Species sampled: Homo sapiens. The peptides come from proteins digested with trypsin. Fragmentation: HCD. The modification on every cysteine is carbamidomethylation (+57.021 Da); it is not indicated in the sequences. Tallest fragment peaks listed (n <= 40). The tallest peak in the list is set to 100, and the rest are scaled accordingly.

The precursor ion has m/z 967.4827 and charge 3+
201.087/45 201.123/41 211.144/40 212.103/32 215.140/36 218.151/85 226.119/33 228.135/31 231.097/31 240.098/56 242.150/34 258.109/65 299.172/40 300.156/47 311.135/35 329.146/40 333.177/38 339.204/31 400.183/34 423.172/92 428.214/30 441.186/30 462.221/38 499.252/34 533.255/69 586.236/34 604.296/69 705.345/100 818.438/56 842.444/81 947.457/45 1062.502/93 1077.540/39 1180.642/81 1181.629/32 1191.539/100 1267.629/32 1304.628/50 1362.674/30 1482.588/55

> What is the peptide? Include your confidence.
VAEQAANDLRAQVTELEDELTAAEDAK
Probability: 99%

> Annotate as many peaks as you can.
201.09 = internal-AE; 201.12 = y_2-17; 215.14 = internal-LT; 218.15 = y_2; 228.14 = internal-QV; 231.10 = internal-TE; 240.10 = internal-EQ-18; 258.11 = internal-EQ; 299.17 = internal-AQV; 300.16 = b_3; 311.14 = internal-AEQ-18; 329.15 = internal-AEQ; 333.18 = y_3; 400.18 = internal-AEQA; 428.21 = b_4; 462.22 = y_4; 499.25 = b_5; 533.26 = y_5; 604.30 = y_6; 705.35 = y_7; 818.44 = y_8; 1062.50 = y_10; 1191.54 = y_11; 1267.63 = b_12; 1304.63 = y_12

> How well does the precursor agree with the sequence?
The calculated m/z equals 967.4755; accordingly, the error equals +7.4 ppm.

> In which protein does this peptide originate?
Myosin-14 (MYH14, Q7Z406), residues 1553 to 1579.

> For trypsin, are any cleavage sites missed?
n = 1; after R10.

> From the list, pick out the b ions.
b3, b4, b5 and b12.